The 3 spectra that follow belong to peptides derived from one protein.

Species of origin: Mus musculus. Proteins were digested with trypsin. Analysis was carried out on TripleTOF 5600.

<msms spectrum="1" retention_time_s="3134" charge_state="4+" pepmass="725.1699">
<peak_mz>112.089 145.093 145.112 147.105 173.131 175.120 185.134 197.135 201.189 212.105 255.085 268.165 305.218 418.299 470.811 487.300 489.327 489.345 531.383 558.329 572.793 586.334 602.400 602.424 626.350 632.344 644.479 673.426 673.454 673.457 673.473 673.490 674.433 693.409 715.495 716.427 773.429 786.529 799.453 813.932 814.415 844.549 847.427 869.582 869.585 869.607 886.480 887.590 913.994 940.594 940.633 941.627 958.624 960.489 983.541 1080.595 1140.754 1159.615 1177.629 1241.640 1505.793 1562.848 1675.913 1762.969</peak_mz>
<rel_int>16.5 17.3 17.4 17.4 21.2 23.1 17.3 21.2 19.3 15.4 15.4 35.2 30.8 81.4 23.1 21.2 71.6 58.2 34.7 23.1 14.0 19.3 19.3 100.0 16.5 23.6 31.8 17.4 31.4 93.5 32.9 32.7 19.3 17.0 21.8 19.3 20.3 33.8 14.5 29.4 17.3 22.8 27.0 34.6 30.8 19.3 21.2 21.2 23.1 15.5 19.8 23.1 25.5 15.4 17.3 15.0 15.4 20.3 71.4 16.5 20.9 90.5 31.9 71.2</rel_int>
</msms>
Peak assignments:
| m/z | ion |
|---|---|
| 175.12 | y1+ |
| 487.30 | y5+ |
| 558.33 | y6+ |
| 572.79 | y12++ |
| 1241.64 | y13+ |
| 813.93 | y17++ |
| 913.99 | y19++ |
| 418.30 | b1+ |
| 489.33 | b2+ |
| 602.42 | b3+ |
| 673.45 | b4+ |
| 786.53 | b5+ |
| 887.59 | b6+ |
| 958.62 | b7+ |
| 886.48 | y10-CH4SO+ |
| 1177.63 | y13-CH4SO+ |
| 1562.85 | y17-CH4SO+ |
| 1762.97 | y19-CH4SO+ |
| 869.58 | b6-H2O+ |
| 112.09 | R-NH3 immonium |
Likeliest peptide: (+304.21)-IALALTAISLGTARPPPSM(+15.99)SAAGLAAR
Reliability: 0.99
Lower-ranked matches: nothing close

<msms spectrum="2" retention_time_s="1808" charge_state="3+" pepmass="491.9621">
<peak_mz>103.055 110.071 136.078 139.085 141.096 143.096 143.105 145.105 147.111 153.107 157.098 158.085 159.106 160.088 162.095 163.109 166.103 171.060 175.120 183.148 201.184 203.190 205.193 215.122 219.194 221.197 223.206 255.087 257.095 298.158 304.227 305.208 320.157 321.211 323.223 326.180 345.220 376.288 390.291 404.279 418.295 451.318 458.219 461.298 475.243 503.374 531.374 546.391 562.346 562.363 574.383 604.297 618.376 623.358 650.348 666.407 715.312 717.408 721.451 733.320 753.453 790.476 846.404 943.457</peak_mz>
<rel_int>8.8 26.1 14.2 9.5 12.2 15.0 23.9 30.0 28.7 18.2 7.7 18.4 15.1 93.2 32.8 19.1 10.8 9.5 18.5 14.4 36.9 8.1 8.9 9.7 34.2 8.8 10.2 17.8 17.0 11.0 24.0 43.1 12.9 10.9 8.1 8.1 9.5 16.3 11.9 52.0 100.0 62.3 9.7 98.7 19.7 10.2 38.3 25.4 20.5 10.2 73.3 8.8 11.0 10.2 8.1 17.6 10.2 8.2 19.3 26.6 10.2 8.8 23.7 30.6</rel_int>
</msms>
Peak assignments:
| m/z | ion |
|---|---|
| 451.32 | y1+ |
| 666.41 | y3+ |
| 404.28 | b1+ |
| 461.30 | b2+ |
| 574.38 | b3+ |
| 721.45 | b4+ |
| 562.35 | y2-NH3+ |
| 790.48 | b5-H2O+ |
| 376.29 | a1+ |
| 546.39 | a3+ |
| 305.21 | whole tag |
Likeliest peptide: (+304.21)-VGLFSSQK(+304.21)
Reliability: 0.90
Lower-ranked matches: nothing close

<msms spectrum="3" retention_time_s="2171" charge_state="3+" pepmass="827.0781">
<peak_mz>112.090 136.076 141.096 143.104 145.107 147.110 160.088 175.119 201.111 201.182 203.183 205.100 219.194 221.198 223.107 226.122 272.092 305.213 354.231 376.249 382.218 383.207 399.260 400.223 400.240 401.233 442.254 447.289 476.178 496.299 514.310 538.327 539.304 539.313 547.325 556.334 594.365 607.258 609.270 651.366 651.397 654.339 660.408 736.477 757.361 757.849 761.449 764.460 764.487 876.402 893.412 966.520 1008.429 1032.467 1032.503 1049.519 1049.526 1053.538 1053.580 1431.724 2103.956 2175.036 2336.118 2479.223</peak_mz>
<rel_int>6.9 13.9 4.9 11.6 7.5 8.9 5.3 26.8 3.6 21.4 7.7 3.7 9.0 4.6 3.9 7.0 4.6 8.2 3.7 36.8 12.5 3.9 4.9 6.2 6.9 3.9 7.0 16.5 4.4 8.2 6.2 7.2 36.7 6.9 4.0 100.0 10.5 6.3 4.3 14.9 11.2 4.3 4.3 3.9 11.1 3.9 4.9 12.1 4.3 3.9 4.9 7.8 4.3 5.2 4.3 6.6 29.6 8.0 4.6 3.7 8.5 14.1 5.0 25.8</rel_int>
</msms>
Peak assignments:
| m/z | ion |
|---|---|
| 175.12 | y1+ |
| 556.33 | y4+ |
| 1049.52 | y9+ |
| 757.36 | y13++ |
| 2103.96 | y19+ |
| 376.25 | b1+ |
| 447.29 | b2+ |
| 594.37 | b3+ |
| 651.37 | b4+ |
| 764.46 | b5+ |
| 966.52 | b7+ |
| 1053.54 | b8+ |
| 442.25 | y3-NH3+ |
| 539.30 | y4-NH3+ |
| 654.34 | y5-NH3+ |
| 1032.50 | y9-NH3+ |
| 2479.22 | precursor+ |
| 382.22 | internal-PQR |
| 136.08 | Y immonium |
| 305.21 | whole tag |
Likeliest peptide: (+304.21)-AAFGISDSYVDGSSFDPQRR
Reliability: 0.99
Lower-ranked matches: nothing close

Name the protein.
Serine/arginine repetitive matrix protein 2 (Srrm2, Q8BTI8).